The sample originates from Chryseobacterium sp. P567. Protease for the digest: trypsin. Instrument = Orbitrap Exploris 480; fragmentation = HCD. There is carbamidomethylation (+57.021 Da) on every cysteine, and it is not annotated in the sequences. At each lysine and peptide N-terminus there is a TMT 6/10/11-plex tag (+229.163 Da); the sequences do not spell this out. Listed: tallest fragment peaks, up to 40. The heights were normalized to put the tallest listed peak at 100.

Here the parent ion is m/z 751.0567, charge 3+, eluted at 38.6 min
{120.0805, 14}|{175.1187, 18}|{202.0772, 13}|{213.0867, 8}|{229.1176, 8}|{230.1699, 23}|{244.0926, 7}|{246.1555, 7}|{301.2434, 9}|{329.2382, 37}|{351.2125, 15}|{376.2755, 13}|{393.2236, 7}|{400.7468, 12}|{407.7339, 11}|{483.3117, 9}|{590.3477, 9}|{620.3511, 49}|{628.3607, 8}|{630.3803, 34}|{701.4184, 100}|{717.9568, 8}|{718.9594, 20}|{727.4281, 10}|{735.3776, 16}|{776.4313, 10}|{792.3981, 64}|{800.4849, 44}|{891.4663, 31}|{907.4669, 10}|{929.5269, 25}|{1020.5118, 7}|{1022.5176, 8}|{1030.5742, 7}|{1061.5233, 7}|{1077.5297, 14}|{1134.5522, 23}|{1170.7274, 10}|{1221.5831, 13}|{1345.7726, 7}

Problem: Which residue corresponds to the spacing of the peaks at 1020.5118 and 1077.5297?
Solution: The gap comes to 57.0179. The residue that fits is glycine (G), residue mass 57.0215.

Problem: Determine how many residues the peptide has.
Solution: Residues: 20.

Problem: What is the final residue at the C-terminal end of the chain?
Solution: The residue is arginine (R).

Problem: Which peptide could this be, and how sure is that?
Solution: VPGFAVETSGGEVGN[Deamidated]NLFAR - 98%

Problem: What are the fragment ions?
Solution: b5 = 701.4184, y7 = 792.3981, y5 = 620.3511, b6 = 800.4849, b1 = 329.2382, b4 = 630.3803, y8 = 891.4663, b7 = 929.5269, whole tag = 230.1699, y11 = 1134.5522, y1 = 175.1187, y6 = 735.3776, Imm-F = 120.0805, y10 = 1077.5297, y12 = 1221.5831, b3 = 483.3117, a1 = 301.2434, int VE = 229.1176, b8 = 1030.5742, y9 = 1020.5118, y2 = 246.1555, int GGE = 244.0926, y3 = 393.2236

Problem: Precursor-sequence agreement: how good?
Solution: The mass error is 0.0 ppm, as the calculated m/z is 751.0567.